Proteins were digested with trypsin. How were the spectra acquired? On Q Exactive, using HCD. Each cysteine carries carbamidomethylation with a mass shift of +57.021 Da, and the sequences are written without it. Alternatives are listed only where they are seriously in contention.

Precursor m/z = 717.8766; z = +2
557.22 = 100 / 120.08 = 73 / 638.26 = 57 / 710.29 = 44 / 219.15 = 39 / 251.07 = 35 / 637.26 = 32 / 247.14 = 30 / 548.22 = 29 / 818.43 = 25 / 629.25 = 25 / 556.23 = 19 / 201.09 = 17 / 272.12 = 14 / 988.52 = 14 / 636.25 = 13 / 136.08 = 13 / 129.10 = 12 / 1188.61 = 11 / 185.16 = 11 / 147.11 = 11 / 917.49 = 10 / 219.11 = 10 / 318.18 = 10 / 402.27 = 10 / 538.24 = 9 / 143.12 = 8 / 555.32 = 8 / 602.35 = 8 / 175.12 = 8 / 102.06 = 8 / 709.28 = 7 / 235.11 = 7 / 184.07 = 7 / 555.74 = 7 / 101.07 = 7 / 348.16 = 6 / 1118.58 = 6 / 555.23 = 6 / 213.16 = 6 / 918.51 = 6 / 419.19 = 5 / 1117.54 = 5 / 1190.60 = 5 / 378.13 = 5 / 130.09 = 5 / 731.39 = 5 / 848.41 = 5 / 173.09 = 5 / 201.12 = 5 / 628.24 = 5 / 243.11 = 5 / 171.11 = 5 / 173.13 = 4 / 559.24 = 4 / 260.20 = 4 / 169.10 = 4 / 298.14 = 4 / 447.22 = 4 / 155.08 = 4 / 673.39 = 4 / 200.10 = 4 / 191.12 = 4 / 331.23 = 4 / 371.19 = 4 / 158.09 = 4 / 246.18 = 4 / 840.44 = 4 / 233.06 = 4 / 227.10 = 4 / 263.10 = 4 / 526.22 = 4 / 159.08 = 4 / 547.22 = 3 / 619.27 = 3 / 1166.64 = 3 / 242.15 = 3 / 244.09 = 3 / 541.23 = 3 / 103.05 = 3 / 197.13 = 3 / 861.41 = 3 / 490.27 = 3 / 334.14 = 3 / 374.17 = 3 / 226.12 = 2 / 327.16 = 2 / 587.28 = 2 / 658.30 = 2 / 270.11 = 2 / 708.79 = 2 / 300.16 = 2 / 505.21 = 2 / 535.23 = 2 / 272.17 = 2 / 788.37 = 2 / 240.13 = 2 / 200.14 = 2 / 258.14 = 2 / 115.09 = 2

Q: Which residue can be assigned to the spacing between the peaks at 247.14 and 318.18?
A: Spacing 71.04 -> alanine (A), residue mass 71.04.

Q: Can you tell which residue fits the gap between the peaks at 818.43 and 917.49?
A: The gap is 99.06, which matches valine (V), residue mass 99.07.

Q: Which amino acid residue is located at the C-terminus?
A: Lysine, symbol K.

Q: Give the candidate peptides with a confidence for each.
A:
  VFAEAVSEAEAALK, probability 0.99

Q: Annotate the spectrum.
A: imm E 102.06, imm F 120.08, y1-18 129.10, y1-17 130.09, y1 147.11, a2 219.15, int AVS-18 240.13, b2 247.14, int AVS 258.14, y2 260.20, int AEA 272.12, int EAV 300.16, b3 318.18, y3 331.23, int FAE 348.16, int AEAV 371.19, y4 402.27, int FAEA 419.19, b4 447.22, y6 602.35, y7 731.39, y8 818.43, y9 917.49, y10 988.52, y12 1188.61

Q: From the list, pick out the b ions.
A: b2, b3 and b4.

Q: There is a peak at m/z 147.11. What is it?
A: m/z 147.11 is y1: the last residue (K), charge 1+.

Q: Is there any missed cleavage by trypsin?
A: There are none.

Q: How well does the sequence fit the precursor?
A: That is an error of -1.1 ppm, since the calculated m/z is 717.8774.